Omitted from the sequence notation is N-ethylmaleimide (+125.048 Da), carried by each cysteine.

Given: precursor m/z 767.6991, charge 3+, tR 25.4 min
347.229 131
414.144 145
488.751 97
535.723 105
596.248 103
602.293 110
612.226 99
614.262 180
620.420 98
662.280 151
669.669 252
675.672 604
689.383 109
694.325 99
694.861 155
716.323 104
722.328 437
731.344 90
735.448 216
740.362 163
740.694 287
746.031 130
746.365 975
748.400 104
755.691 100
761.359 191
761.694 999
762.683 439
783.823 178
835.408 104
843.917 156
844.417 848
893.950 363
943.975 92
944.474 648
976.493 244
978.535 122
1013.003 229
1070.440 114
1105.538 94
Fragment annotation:
620.420: y5+
735.448: y6+ +D
978.535: y8+ +QD
694.861: y11++ +R[Label:13C(6)15N(4)]ED
844.417: y14++ +PSD
893.950: y15++ +V
944.474: y16++ +T
1013.003: y17++ +H
675.672: y17+++
414.144: b3+ +M[Oxidation]EH
614.262: b5+ +TV
662.280: b11++
783.823: b13++ +QD
835.408: y14-H2O++
596.248: b5-H2O+
746.365: prec-CH4SO+++
761.694: prec-H2O+++
Assignment: M[Oxidation]EHTVPSDR[Label:13C(6)15N(4)]EDQDDR[Label:13C(6)15N(4)]VVTK[Label:13C(6)15N(2)], probability 90%
Modified residues: oxidation on M1, a heavy SILAC label on R9, a heavy SILAC label on R15 and a heavy SILAC label on K19
Formula: C73[13C]18H149N19[15N]10O37S
Precursor error: +2.5 ppm
Intensity explained: 62%
Bond coverage: 8 of 18
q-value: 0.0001
Source protein: LD21269p (Dmel\CG7182, Q9VSI1)
Residues: 105-123
Species: Drosophila melanogaster
Precursor neutral mass: 2300.075 Da

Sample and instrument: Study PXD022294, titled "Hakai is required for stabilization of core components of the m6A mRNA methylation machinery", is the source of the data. The sample analysed here came from Drosophila melanogaster. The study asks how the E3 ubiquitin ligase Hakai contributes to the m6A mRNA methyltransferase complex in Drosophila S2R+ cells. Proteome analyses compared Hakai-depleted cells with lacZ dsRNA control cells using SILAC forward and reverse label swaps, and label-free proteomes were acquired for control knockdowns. Recorded for this sample: strain: S2R+; material: cells; silac mix: Hakai knockdown (heavy) vs lacZ control knockdown (light), forward. Peptides were generated by digestion with trypsin. Which instrument and fragmentation? Q Exactive Plus and HCD.